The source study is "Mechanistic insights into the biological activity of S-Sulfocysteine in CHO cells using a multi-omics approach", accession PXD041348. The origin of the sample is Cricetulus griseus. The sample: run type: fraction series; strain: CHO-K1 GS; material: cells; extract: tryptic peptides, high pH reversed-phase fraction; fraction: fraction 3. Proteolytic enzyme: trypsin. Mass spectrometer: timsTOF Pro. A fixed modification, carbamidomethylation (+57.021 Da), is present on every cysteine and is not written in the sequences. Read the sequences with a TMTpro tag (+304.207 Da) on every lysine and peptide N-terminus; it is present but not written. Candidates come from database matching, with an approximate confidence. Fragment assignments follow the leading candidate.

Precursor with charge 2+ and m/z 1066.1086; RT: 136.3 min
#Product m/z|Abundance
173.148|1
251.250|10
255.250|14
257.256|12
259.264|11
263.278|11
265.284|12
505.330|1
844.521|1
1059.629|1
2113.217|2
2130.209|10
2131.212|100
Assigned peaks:
* 505.330 = b2
* 844.521 = b5
* 2131.212 = prec
Putative IDs:
  LSPELLTTGSFETK, probability 0.60
Neutral mass: 2130.203 Da